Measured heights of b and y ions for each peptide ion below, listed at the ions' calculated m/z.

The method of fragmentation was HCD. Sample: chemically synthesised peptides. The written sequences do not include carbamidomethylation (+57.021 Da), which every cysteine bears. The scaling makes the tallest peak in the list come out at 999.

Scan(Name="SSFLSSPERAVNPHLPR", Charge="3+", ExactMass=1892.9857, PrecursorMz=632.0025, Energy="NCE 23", msms={310.187: (71, "y5(2+)"), 322.140: (143, "b3"), 435.224: (71, "b4"), 619.367: (71, "y5"), 643.360: (285, "y11(2+)"), 686.876: (357, "y12(2+)"), 730.392: (999, "y13(2+)"), 733.410: (71, "y6"), 786.934: (428, "y14(2+)"), 860.468: (214, "y15(2+)")})

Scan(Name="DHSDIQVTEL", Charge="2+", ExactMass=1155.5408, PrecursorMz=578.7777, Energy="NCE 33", msms={132.102: (190, "y1"), 253.093: (220, "b2"), 261.145: (60, "y2"), 284.622: (10, "b5(2+)"), 340.125: (90, "b3"), 348.651: (140, "b6(2+)"), 362.192: (70, "y3"), 398.185: (20, "b7(2+)"), 448.709: (80, "b8(2+)"), 455.152: (380, "b4"), 568.236: (629, "b5"), 696.295: (999, "b6"), 795.363: (350, "b7"), 896.411: (70, "b8"), 1025.453: (50, "b9")})

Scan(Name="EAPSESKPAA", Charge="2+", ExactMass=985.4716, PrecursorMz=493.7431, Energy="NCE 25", msms={201.087: (160, "b2"), 258.145: (20, "y3"), 386.240: (10, "y4"), 393.703: (999, "y8(2+)"), 429.222: (10, "y9(2+)"), 473.272: (40, "y5"), 602.314: (20, "y6"), 689.346: (60, "y7"), 786.399: (160, "y8")})

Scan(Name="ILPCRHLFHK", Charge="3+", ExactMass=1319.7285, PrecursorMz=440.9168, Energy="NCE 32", msms={147.113: (150, "y1"), 227.175: (140, "b2"), 284.172: (220, "y2"), 431.240: (80, "y3"), 499.261: (70, "y7(2+)"), 544.324: (30, "y4"), 547.787: (999, "y8(2+)"), 604.329: (100, "y9(2+)"), 681.383: (20, "y5"), 777.419: (20, "b6"), 837.484: (10, "y6"), 997.515: (20, "y7")})

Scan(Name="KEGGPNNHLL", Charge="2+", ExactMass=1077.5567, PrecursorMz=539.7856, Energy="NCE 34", msms={132.102: (263, "y1"), 245.186: (237, "y2"), 258.145: (105, "b2"), 315.166: (53, "b3"), 372.188: (26, "b4"), 382.245: (237, "y3"), 417.696: (999, "b8(2+)"), 474.238: (342, "b9(2+)"), 496.288: (53, "y4"), 583.283: (79, "b6"), 697.326: (447, "b7"), 707.383: (105, "y6"), 764.405: (105, "y7"), 821.426: (473, "y8"), 834.385: (500, "b8"), 950.469: (342, "y9")})

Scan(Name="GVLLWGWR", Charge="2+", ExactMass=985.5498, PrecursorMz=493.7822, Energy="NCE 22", msms={157.097: (180, "b2"), 175.119: (30, "y1"), 270.181: (609, "b3"), 302.653: (20, "y4(2+)"), 359.195: (60, "y5(2+)"), 361.198: (40, "y2"), 383.265: (200, "b4"), 415.737: (290, "y6(2+)"), 418.220: (380, "y3"), 569.345: (70, "b5"), 604.299: (999, "y4"), 626.366: (20, "b6"), 717.383: (500, "y5"), 830.467: (330, "y6")})

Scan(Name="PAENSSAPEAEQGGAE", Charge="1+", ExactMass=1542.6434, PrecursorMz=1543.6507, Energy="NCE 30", msms={169.097: (50, "b2"), 298.140: (270, "b3"), 412.183: (100, "b4"), 461.199: (130, "y5"), 499.215: (90, "b5"), 586.247: (60, "b6"), 590.242: (40, "y6"), 657.284: (170, "b7"), 661.279: (70, "y7"), 883.379: (110, "b9"), 887.374: (999, "y9"), 954.416: (40, "b10"), 958.411: (140, "y10"), 1083.459: (100, "b11"), 1211.517: (50, "b12")})

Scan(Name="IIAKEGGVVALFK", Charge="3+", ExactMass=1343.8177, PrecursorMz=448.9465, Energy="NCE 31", msms={147.113: (939, "y1"), 227.175: (310, "b2"), 239.655: (10, "y4(2+)"), 289.189: (60, "y5(2+)"), 294.181: (739, "y2"), 298.213: (20, "b3"), 384.734: (10, "b8(2+)"), 407.265: (360, "y3"), 434.269: (20, "b9(2+)"), 478.302: (669, "y4"), 524.313: (869, "y10(2+)"), 555.350: (20, "b5"), 559.832: (999, "y11(2+)"), 577.371: (390, "y5"), 616.374: (440, "y12(2+)"), 669.393: (120, "b7"), 676.439: (40, "y6"), 733.461: (110, "y7"), 768.461: (130, "b8"), 790.482: (569, "y8"), 867.530: (20, "b9"), 919.525: (929, "y9"), 938.567: (40, "b10"), 1047.620: (80, "y10"), 1118.657: (30, "y11")})

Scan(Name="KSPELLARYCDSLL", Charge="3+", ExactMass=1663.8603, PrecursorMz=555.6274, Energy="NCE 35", msms={132.102: (999, "y1"), 157.097: (20, "b3(2+)"), 216.134: (180, "b2"), 245.186: (110, "y2"), 334.703: (10, "b6(2+)"), 442.230: (90, "b4"), 448.272: (40, "b8(2+)"), 529.803: (20, "b9(2+)"), 555.314: (230, "b5"), 609.819: (60, "b10(2+)"), 667.332: (290, "b11(2+)"), 710.848: (410, "b12(2+)"), 767.390: (90, "b13(2+)"), 895.536: (10, "b8"), 997.477: (10, "y8")})

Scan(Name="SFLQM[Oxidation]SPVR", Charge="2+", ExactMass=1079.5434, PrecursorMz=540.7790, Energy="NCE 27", msms={175.119: (101, "y1"), 235.108: (999, "b2"), 274.187: (11, "y2"), 348.192: (213, "b3"), 367.187: (202, "y6(2+)"), 371.240: (191, "y3"), 423.729: (853, "y7(2+)"), 458.272: (382, "y4"), 476.250: (56, "b4"), 497.263: (112, "y8(2+)"), 605.308: (730, "y5"), 623.286: (45, "b5"), 710.318: (11, "b6"), 733.366: (920, "y6"), 846.450: (775, "y7")})

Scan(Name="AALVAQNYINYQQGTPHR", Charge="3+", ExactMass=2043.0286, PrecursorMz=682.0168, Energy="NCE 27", msms={143.081: (170, "b2"), 175.119: (100, "y1"), 205.119: (30, "y3(2+)"), 256.166: (859, "b3"), 312.178: (20, "y2"), 348.183: (10, "y6(2+)"), 355.234: (250, "b4"), 409.231: (490, "y3"), 412.212: (20, "y7(2+)"), 426.271: (80, "b5"), 493.744: (50, "y8(2+)"), 510.278: (70, "y4"), 550.765: (70, "y9(2+)"), 554.330: (30, "b6"), 567.300: (310, "y5"), 607.307: (90, "y10(2+)"), 668.373: (20, "b7"), 688.839: (110, "y11(2+)"), 695.358: (260, "y6"), 745.860: (240, "y12(2+)"), 809.890: (230, "y13(2+)"), 823.417: (180, "y7"), 831.436: (40, "b8"), 845.408: (999, "y14(2+)"), 894.942: (440, "y15(2+)"), 944.520: (20, "b9"), 951.484: (110, "y16(2+)"), 986.480: (120, "y8"), 987.003: (10, "y17(2+)"), 1058.563: (20, "b10"), 1100.523: (290, "y9"), 1213.607: (120, "y10"), 1376.671: (40, "y11"), 1490.714: (40, "y12")})